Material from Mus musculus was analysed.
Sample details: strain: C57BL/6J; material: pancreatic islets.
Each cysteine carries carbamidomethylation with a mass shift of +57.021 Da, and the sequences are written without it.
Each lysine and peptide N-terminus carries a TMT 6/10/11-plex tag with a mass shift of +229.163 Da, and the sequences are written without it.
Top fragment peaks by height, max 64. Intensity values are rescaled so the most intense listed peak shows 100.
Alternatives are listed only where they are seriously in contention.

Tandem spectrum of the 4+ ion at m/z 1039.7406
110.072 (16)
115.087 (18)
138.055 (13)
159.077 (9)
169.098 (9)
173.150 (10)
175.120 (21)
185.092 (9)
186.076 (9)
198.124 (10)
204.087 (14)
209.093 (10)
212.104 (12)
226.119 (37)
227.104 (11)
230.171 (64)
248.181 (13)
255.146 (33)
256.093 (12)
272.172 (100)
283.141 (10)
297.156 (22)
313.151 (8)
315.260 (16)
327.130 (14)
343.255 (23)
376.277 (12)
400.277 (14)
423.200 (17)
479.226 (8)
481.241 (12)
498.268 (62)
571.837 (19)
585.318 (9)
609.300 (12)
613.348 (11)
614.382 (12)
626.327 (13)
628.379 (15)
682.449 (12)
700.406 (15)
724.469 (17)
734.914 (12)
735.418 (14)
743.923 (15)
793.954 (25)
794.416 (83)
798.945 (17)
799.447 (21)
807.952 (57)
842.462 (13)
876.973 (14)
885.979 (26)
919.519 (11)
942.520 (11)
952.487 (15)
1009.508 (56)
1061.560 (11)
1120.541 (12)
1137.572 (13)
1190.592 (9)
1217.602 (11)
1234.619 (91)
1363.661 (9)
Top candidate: LGPARPPSHLSGSQS[Phospho]SLGS[Phospho]EAGTGATEPQGGTPAQPEPR
Certainty: unlikely, 15%
Not ruled out: LGPARPPSHLSGSQS[Phospho]SLGSEAGTGAT[Phospho]EPQGGTPAQPEPR (unlikely, 15%); LGPARPPSHLSGS[Phospho]QSSLGS[Phospho]EAGTGATEPQGGTPAQPEPR (unlikely, 15%); LGPARPPSHLSGS[Phospho]QSSLGSEAGTGAT[Phospho]EPQGGTPAQPEPR (unlikely, 10%)
Same sequence; the site is what is uncertain.
Precursor neutral mass: 4154.933 Da
Peak labels, assuming the first:
272.172 y2
1234.619 y12
794.416 y7
230.171 whole tag
498.268 y4
807.952 b14++
1009.508 y10
226.119 PQ internal
255.146 y2-NH3
885.979 b16-H3PO4++
343.255 b1
297.156 PAQ internal
799.447 b14-H2O++ iso1
175.120 y1
571.837 b9++
724.469 b5
798.945 b14-H2O++
315.260 a1
110.072 immonium H
700.406 b12++
628.379 b10++
743.923 b13++
952.487 y9
735.418 b13-H2O++ iso1
400.277 b2
842.462 b15-H3PO4++
626.327 y5
1137.572 y11
481.241 y4-NH3
734.914 b13-H2O++
1120.541 y11-NH3
609.300 y5-NH3
227.104 EP internal
942.520 b17-H3PO4++
1217.602 y12-NH3
283.141 PQG internal
209.093 EP-H2O internal
198.124 PQ-CO internal
159.077 GT internal
1363.661 y13
185.092 PS internal
169.098 PA internal
313.151 GGTP internal